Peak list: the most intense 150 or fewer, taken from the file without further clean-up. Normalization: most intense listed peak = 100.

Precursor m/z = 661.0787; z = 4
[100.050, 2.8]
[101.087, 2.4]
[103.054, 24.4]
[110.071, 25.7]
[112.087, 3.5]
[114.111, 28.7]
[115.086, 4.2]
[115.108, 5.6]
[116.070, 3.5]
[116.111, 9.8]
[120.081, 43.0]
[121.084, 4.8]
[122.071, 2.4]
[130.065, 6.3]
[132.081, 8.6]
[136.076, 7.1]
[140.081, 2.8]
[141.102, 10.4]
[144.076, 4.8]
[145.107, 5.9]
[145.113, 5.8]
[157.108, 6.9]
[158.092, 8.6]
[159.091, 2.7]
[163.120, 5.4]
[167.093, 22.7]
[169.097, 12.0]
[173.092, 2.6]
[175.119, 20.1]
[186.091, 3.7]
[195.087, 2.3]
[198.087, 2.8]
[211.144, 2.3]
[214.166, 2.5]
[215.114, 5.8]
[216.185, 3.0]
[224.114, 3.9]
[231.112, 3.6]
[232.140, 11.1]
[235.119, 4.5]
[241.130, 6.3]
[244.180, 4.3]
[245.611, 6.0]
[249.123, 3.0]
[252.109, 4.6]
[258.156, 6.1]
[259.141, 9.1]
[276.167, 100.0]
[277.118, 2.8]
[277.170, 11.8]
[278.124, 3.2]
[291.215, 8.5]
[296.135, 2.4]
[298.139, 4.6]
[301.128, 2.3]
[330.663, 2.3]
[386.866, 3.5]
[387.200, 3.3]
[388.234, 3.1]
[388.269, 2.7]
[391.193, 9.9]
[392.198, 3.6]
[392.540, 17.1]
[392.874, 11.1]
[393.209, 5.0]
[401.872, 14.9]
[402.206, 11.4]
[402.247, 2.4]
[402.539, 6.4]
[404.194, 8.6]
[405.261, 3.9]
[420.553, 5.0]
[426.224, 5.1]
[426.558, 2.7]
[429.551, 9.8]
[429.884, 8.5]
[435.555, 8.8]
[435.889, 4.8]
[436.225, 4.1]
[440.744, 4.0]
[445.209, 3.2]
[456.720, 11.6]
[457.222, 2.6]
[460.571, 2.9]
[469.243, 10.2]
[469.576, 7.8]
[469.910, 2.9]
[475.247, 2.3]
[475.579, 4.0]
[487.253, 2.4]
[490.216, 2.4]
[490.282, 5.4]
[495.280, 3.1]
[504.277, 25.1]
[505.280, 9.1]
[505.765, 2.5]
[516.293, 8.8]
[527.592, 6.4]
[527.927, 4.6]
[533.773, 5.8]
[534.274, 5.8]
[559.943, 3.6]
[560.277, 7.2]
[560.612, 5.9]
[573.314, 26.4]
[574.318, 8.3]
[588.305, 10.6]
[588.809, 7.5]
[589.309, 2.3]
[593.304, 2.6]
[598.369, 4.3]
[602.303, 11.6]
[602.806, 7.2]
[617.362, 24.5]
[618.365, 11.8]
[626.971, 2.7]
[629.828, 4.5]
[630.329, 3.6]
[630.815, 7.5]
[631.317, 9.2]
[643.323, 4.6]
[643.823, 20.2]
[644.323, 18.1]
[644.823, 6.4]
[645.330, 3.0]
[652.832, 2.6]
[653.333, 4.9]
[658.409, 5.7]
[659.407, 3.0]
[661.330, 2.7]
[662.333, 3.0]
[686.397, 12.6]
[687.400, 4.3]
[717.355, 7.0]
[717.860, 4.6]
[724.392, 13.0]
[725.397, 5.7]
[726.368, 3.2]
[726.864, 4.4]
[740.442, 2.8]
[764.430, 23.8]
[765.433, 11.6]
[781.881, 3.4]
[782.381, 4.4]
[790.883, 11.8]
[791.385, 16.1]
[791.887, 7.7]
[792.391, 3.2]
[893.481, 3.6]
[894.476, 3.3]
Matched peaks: {"276.167": "y2+", "120.081": "imm F", "114.111": "tag reporter", "573.314": "b5+", "110.071": "imm H", "504.277": "y4+", "617.362": "y5+", "764.430": "y6+", "167.093": "internal GH-CO", "643.823": "b11-H2O++", "175.119": "y1+", "644.323": "b11-H2O++ isotope", "791.385": "b13++ isotope", "401.872": "b10+++", "686.397": "b6+", "169.097": "internal PA", "618.365": "y5+ isotope", "790.883": "b13++", "277.170": "y2+ isotope", "765.433": "y6+ isotope", "602.303": "b10++", "402.206": "b10+++ isotope", "141.102": "internal PA-CO", "391.193": "y3+", "116.111": "tag reporter", "505.280": "y4+ isotope", "259.141": "y2-NH3+", "435.555": "b11+++", "516.293": "b4+", "158.092": "y1-NH3+", "574.318": "b5+ isotope", "791.887": "b13++ 2nd isotope", "560.277": "b14+++ isotope", "602.806": "b10++ isotope", "717.355": "b12-H2O++", "157.108": "y1-H2O+", "644.823": "b11-H2O++ 2nd isotope", "527.592": "b13+++", "402.539": "b10+++ 2nd isotope", "258.156": "y2-H2O+", "560.612": "b14+++ 2nd isotope", "534.274": "b9++ isotope", "533.773": "b9++", "115.108": "tag reporter", "121.084": "imm F isotope", "435.889": "b11+++ isotope", "717.860": "b12-H2O++ isotope", "298.139": "internal EPA", "527.927": "b13+++ isotope", "726.864": "b12++ isotope", "782.381": "b13-NH3++", "244.180": "b1+", "687.400": "b6+ isotope", "436.225": "b11+++ 2nd isotope", "440.744": "b7++", "231.112": "internal TF-H2O", "893.481": "y7+", "392.198": "y3+ isotope", "559.943": "b14+++", "112.087": "imm R-NH3", "781.881": "b13-H2O++", "445.209": "internal FEPA", "726.368": "b12++", "278.124": "internal GHT-H2O", "792.391": "b13++ 3rd isotope", "388.234": "b3+", "645.330": "b11-H2O++ 3rd isotope", "249.123": "internal TF", "216.185": "a1+", "277.118": "internal FE", "652.832": "b11++", "593.304": "b10-H2O++", "296.135": "internal GHT", "487.253": "y4-NH3+", "195.087": "internal GH"}
Candidate sequences:
* [iTRAQ4plex]-VSGQGLH[Carbamidomethyl]EGHTFEPAEFIIDTR: 80%
* [iTRAQ4plex]-VSGQGLHE[Carbamidomethyl]GHTFEPAEFIIDTR: 5%
Positional isomers that this scan does not fully resolve.
Protein: Filamin-A (FLNA, P21333)
Protein positions: 2052-2073
Species: Homo sapiens

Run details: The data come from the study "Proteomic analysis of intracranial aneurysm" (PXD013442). Derived from Homo sapiens. Sample details: material: brain vessel tissue; groups in itraq mix: control and three intracranial aneurysm subgroups (pooled). Proteolytic enzyme: trypsin. MS/MS on LTQ Orbitrap, fragmentation by HCD.